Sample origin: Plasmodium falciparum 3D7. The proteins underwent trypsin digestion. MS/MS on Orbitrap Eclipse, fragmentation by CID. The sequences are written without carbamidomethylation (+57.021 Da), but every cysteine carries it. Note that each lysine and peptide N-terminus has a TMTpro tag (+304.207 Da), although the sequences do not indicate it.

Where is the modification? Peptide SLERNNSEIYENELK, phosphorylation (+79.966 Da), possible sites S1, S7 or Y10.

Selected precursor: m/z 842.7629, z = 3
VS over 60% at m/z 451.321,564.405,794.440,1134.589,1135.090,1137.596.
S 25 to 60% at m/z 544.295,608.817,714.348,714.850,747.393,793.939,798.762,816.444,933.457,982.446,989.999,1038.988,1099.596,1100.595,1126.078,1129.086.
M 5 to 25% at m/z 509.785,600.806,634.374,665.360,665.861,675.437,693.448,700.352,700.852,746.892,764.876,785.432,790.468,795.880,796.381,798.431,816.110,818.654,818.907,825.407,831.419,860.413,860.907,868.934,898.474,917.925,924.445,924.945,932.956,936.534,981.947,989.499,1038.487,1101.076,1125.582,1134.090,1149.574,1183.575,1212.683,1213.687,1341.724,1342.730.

The peptide is SLERNNS[+79.9663]EIYENELK; the site is S7. The fragment evidence, b9^2 at 714.348, y6 at 1099.596 and y7 at 1212.683, agrees with S7 but not with Y10. The fragment evidence, b6^2 at 509.785 and b3 at 634.374, agrees with S7 but not with S1.

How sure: secure
Peaks accounted for:
- 451.321: y1
- 564.405: y2
- 1100.595: y6 13C
- 1099.596: y6
- 608.817: b8-H3PO4^2
- 714.850: b9^2 13C
- 544.295: b7-H3PO4^2
- 714.348: b9^2
- 936.534: y5
- 796.381: b10^2 13C
- 693.448: y3
- 665.861: b9-H3PO4^2 13C
- 795.880: b10^2
- 665.360: b9-H3PO4^2
- 1213.687: y7 13C
- 932.956: b13-H3PO4^2
- 981.947: b13^2
- 1212.683: y7
- 746.892: b10-H3PO4^2
- 634.374: b3
- 989.499: b14-H3PO4^2
- 790.468: b4
- 1342.730: y8 13C
- 1341.724: y8
- 1038.487: b14^2
- 509.785: b6^2
- 675.437: y3-H2O